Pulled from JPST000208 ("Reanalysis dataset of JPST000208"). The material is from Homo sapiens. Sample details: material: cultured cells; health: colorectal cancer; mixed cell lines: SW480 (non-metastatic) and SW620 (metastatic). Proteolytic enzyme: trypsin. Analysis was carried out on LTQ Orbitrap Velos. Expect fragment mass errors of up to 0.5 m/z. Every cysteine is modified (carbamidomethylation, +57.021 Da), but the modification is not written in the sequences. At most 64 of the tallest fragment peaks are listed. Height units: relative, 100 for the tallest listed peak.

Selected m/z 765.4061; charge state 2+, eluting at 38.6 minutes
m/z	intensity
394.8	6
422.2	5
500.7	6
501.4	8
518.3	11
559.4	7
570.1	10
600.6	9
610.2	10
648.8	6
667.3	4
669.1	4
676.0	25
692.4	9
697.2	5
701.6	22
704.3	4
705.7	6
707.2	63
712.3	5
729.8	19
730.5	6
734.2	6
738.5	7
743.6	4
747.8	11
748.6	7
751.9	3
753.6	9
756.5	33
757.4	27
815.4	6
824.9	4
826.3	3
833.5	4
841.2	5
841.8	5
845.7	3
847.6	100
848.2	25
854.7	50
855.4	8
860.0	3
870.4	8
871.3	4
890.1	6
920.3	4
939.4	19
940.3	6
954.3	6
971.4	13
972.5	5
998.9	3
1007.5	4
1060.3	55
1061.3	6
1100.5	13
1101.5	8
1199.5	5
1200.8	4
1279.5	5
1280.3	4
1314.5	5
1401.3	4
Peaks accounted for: y5 at 610.2 | y6 at 757.4 | y7 at 870.4 | y8 at 971.4 | y9 at 1100.5 | y10 at 1199.5 | y10++ at 600.6 | y12++ at 701.6 | b8 at 920.3 | b9 at 1007.5 | y12-H2O++ at 692.4 | prec-H2O++ at 756.5 | y7 13C at 871.3 | y8 13C at 972.5 | y9 13C at 1101.5
Top candidate: KSDVETIFSKYGR
Probability: 99%
Modified residues: none
Formula: C68H108N18O22
Matched intensity: 23%
Backbone bonds with an ion: 8 of 12
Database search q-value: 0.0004
Protein: RNA-binding protein Raly (RALY, Q9UKM9)
Protein positions: 35-47
Organism: Homo sapiens
Observed mass: 1528.798 Da
Stretches of unproven order: S2-D3, K10-R13